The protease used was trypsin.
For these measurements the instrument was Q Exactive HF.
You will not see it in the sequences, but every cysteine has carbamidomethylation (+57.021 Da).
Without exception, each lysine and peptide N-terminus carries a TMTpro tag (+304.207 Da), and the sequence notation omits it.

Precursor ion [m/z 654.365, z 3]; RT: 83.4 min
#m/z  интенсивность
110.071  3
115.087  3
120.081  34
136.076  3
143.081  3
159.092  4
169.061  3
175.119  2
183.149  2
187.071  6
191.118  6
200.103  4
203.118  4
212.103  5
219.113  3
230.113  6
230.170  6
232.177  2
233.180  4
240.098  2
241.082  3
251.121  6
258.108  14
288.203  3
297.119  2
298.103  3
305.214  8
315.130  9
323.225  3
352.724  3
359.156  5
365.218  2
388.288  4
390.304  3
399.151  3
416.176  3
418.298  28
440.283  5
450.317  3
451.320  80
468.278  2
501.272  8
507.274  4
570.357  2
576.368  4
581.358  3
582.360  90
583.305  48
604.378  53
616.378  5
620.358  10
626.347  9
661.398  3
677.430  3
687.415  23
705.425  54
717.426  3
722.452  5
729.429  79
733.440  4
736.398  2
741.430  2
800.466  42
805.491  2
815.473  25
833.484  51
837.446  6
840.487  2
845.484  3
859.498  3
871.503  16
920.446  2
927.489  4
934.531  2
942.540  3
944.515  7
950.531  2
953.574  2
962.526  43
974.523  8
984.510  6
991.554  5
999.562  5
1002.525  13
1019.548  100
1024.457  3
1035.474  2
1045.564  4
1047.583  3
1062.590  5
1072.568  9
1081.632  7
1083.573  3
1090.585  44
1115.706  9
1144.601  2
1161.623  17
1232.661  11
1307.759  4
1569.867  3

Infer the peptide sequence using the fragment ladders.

The precursor ion (m/z 654.365, charge 3+) has a neutral mass of 1960.073 Da.

y ladder (C-terminus first), start = water + proton (19.018):
y1 451.320: +432.302 = K(+304.21)
y2 582.360: +131.040 = M
y3 729.429: +147.069 = F
y4 800.466: +71.037 = A
y5 871.503: +71.037 = A
y6 942.540: +71.037 = A
y7 999.562: +57.022 = G
MH+ minus the last y ion: 961.52 = residues left unassigned

Reading the b ions from the N-terminus, with a proton (1.007) as the start:
b1 418.298: +417.291 = L/I with the terminal +304.21
b2 604.378: +186.080 = W
b3 705.425: +101.047 = T
b4 833.484: +128.059 = Q
b5 962.526: +129.042 = E
b6 1019.548: +57.022 = G
b7 1090.585: +71.037 = A
b8 1161.623: +71.038 = A
b9 1232.661: +71.038 = A
From the final b ion to the full peptide (MH+, water subtracted): 710.41 = residues left unassigned

The sequence assigned to this spectrum is LWTQEGAAAFMK, and its computed mass is 1960.074 Da. The mass differences alone cannot distinguish L from I.

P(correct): 0.99
Interpreted peaks: 115.087 = internal AA-CO; 120.081 = imm(F); 143.081 = internal AA; 159.092 = imm(W); 169.061 = internal EG-H2O; 187.071 = internal EG; 191.118 = internal AF-CO; 200.103 = internal GAA; 212.103 = internal TQ-H2O; 219.113 = internal AF; 230.113 = internal TQ; 240.098 = internal QE-H2O; 258.108 = internal QE; 297.119 = internal QEG-H2O; 305.214 = intact tag; 315.130 = internal QEG; 359.156 = internal TQE; 365.218 = y3++; 390.304 = a1; 416.176 = internal TQEG; 418.298 = b1; 451.320 = y1; 582.360 = y2; 604.378 = b2; 677.430 = a3; 687.415 = b3-H2O; 705.425 = b3; 729.429 = y3; 800.466 = y4; 805.491 = a4; 815.473 = b4-H2O; 833.484 = b4; 871.503 = y5; 934.531 = a5; 942.540 = y6; 944.515 = b5-H2O; 962.526 = b5; 991.554 = a6; 999.562 = y7; 1002.525 = b6-NH3; 1019.548 = b6; 1062.590 = a7; 1072.568 = b7-H2O; 1090.585 = b7; 1144.601 = b8-NH3; 1161.623 = b8; 1232.661 = b9